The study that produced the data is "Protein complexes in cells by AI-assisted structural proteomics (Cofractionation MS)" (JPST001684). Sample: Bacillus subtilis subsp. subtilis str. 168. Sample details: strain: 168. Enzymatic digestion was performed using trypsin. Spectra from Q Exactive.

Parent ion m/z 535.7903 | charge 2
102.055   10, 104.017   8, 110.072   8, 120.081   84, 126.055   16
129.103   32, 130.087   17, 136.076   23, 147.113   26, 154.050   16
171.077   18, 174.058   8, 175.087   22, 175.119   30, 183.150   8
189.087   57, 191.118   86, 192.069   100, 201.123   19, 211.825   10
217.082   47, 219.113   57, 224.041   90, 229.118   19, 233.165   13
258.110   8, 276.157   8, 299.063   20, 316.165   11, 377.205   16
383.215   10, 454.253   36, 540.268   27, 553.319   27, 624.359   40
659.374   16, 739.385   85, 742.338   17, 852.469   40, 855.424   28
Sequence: AFIDAVAAHR
Estimated confidence: high
Not ruled out: none found
Modified residues: none
Formula: C48H75N15O13
Calculated monoisotopic mass: 1069.5669 Da
Precursor error: -0.8 ppm
Intensity explained: 45%
Cleavages seen: 7 of 9
Measured neutral mass: 1069.566 Da
Assignments:
102.055   10 (unassigned), 104.017   8 (unassigned), 110.072   8 (imm H), 120.081   84 (imm F), 126.055   16 (unassigned)
129.103   32 (unassigned), 130.087   17 (unassigned), 136.076   23 (unassigned), 147.113   26 (unassigned), 154.050   16 (unassigned)
171.077   18 (unassigned), 174.058   8 (unassigned), 175.087   22 (unassigned), 175.119   30 (y1+), 183.150   8 (unassigned)
189.087   57 (unassigned), 191.118   86 (a2+), 192.069   100 (unassigned), 201.123   19 (internal ID-CO), 211.825   10 (unassigned)
217.082   47 (unassigned), 219.113   57 (b2+), 224.041   90 (unassigned), 229.118   19 (internal ID), 233.165   13 (unassigned)
258.110   8 (unassigned), 276.157   8 (unassigned), 299.063   20 (unassigned), 316.165   11 (unassigned), 377.205   16 (unassigned)
383.215   10 (y3+), 454.253   36 (y4+), 540.268   27 (unassigned), 553.319   27 (y5+), 624.359   40 (y6+)
659.374   16 (unassigned), 739.385   85 (y7+), 742.338   17 (unassigned), 852.469   40 (y8+), 855.424   28 (unassigned)